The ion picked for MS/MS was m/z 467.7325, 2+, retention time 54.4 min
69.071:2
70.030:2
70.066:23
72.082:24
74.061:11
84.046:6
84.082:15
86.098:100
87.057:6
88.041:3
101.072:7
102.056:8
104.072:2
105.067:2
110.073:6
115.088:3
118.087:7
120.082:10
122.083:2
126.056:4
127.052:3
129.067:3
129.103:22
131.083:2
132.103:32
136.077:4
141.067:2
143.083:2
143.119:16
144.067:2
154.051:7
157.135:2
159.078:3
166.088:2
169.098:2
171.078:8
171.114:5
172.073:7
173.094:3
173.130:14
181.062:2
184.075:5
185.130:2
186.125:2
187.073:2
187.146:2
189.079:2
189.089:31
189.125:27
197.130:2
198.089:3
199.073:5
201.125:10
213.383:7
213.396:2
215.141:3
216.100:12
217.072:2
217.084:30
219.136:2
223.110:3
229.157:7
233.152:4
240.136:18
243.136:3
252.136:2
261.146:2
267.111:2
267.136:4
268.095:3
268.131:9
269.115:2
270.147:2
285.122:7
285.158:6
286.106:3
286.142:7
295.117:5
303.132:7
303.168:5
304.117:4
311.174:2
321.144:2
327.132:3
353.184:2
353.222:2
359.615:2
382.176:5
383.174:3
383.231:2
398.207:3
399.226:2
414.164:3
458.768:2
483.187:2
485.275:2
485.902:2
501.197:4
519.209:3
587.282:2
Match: SESQSINGL 0.99
Mods: none; Calculated mass: 933.4403 Da; Precursor error: +10.8 ppm; Share of listed intensity explained: 45%; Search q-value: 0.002; Protein: Diphthine methyl ester synthase (DPH5, Q9H2P9); Taxon: Homo sapiens; Neutral mass: 933.450 Da
Fragment ions: 86.098: imm(L/I) | 132.103: y1 | 189.089: a2 | 217.084: b2 | 189.125: y2 | 102.056: imm(E) | 303.132: internal SQS | 285.122: internal SQS-18 | 101.072: imm(Q) | 286.142: y3-17 | 285.158: y3-18 | 87.057: imm(N) | 84.046: imm(E-18) | 303.168: y3 | 199.073: b2-18 | 171.114: y2-18 | 304.117: b3 | 501.197: b5-18 | 519.209: b5 | 286.106: b3-18 | 414.164: b4-18 | 485.275: y5-18 | 399.226: y4-17

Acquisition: The sample material stems from Homo sapiens. Sample conditions: strain: HAP1; material: cultured cells; extract: HLA class I immunopeptides (W6/32 immunoprecipitation). Protease digestion: not performed. Acquired on Q Exactive HF with HCD.